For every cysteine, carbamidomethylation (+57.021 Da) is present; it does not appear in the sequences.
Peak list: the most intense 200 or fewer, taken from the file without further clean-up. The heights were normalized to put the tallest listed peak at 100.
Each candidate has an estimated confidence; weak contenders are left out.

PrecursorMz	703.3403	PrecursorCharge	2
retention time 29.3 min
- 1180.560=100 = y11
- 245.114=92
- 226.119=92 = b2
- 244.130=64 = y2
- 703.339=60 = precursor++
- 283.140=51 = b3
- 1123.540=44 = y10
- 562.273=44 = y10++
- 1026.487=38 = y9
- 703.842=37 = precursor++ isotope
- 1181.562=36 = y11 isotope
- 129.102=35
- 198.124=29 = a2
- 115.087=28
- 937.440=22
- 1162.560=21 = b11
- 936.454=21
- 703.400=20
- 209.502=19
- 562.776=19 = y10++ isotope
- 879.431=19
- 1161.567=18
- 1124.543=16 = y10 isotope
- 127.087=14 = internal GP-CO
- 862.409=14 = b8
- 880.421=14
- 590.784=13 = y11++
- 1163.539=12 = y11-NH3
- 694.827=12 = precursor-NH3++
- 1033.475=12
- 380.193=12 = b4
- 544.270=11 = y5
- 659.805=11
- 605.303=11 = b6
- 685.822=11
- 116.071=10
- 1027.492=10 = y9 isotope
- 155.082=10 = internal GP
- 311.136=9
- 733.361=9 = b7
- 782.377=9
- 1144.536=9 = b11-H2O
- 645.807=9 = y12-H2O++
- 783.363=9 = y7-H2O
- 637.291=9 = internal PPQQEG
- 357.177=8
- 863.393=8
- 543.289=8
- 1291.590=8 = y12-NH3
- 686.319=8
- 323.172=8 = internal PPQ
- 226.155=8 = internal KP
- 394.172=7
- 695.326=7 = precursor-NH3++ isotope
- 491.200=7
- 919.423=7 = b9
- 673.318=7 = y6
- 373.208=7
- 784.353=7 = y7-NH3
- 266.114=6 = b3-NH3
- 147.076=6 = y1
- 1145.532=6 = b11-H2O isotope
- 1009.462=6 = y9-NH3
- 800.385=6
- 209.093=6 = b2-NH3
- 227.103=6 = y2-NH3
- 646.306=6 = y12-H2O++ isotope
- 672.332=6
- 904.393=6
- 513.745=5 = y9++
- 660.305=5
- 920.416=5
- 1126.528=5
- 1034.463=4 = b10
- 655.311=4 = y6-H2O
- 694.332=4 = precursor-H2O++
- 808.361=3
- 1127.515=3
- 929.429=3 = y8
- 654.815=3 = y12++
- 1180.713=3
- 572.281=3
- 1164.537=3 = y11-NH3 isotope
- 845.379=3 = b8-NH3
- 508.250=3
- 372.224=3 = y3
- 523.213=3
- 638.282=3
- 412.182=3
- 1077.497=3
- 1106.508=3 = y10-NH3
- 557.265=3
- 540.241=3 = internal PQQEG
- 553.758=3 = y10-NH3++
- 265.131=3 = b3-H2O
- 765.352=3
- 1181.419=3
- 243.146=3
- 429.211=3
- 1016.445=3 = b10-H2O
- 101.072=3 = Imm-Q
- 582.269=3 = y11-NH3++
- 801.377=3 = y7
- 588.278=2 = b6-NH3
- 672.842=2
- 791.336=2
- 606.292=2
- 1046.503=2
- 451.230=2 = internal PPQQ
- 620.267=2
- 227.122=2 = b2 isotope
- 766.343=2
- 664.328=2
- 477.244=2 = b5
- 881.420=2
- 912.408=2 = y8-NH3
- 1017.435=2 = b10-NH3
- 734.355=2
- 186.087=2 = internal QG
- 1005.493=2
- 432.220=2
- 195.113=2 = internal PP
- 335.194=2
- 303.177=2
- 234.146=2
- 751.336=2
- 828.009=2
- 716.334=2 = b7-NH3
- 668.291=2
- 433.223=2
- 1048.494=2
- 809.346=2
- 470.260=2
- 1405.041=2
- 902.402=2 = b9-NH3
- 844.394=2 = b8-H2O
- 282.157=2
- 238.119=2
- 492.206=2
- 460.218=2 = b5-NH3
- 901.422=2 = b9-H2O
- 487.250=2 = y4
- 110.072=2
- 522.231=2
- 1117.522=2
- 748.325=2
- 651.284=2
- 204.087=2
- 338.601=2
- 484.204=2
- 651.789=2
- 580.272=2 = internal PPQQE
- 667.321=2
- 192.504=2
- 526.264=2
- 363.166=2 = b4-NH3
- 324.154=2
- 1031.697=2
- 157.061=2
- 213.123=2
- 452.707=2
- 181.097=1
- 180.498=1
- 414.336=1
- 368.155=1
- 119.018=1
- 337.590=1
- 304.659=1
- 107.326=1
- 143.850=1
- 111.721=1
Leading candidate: PQGPPQQEGN(+0.98)KPQ
Reliability: 65%
Lower-ranked matches: PQGPPQQEGNKPQ(+0.98) (35%)
Localization is not certain.
Protein match: Basic salivary proline-rich protein 4 (PRB4, P10163); Protein positions: 246-258; Species: Homo sapiens

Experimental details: The sample is from Homo sapiens. Sample details: material: stimulated saliva; extract: LysC and trypsin digest; method: nano-LC C18 reversed phase, Q Exactive HF, top12 DDA HCD. Peptides were fragmented with HCD.